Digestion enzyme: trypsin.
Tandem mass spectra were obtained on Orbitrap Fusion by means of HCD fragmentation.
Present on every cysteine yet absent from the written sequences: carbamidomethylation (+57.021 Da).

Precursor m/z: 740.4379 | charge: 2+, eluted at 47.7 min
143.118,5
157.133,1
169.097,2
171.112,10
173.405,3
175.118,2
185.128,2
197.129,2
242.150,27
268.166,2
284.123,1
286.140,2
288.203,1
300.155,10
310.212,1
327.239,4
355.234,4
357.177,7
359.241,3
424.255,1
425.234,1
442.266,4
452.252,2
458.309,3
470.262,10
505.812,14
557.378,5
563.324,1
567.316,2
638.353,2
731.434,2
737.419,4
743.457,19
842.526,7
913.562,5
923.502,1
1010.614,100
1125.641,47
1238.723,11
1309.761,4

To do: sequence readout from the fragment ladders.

Given a precursor m/z of 740.4379 and a charge of 2+, the neutral mass equals 1478.861 Da.

The y-ion series, read from the C-terminus, with a start of 19.018 (water plus a proton):
y1 175.118: +156.100 = R
y2 288.203: +113.085 = L/I
y3 359.241: +71.038 = A
y4 458.309: +99.068 = V
y5 557.378: +99.069 = V
y6 743.457: +186.079 = W
y7 842.526: +99.069 = V
y8 913.562: +71.036 = A
y9 1010.614: +97.052 = P
y10 1125.641: +115.027 = D
y11 1238.723: +113.082 = L/I
y12 1309.761: +71.038 = A
Last y ion to MH+: 170.11 = a gap that fits A + V, or G + L/I (order open)

The b ions, taken from the N-terminus, build up from a proton (1.007):
b2 171.112: +170.105 = a gap that fits A + V, or G + L/I (order open)
b3 242.150: +71.038 = A
b4 355.234: +113.084 = L/I
b5 470.262: +115.028 = D
b6 567.316: +97.054 = P
b7 638.353: +71.037 = A
b8 737.419: +99.066 = V
b9 923.502: +186.083 = W

The steps fix <170.105>ALDPAVWVVALR, where a mass stands for residues that they leave open. Any L could be I.

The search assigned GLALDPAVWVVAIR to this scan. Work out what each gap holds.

- GL: calculated 170.106, observed 170.105
Peptide mass: 1478.861 Da (calculated).

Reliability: near certain, 99%
Annotated peaks: a2 at 143.118, int. LA-CO at 157.133, int. PA at 169.097, b2 at 171.112, y1 at 175.118, int. LA at 185.128, b3 at 242.150, int. PAV at 268.166, int. DPA at 284.123, y2 at 288.203, int. ALD at 300.155, a4 at 327.239, b4 at 355.234, y3 at 359.241, a5 at 442.266, b5-H2O at 452.252, y4 at 458.309, b5 at 470.262, y9²⁺ at 505.812, y5 at 557.378, y10²⁺ at 563.324, b6 at 567.316, b7 at 638.353, parent-H2O²⁺ at 731.434, b8 at 737.419, y6 at 743.457, y7 at 842.526, y8 at 913.562, b9 at 923.502, y9 at 1010.614, y10 at 1125.641, y11 at 1238.723, y12 at 1309.761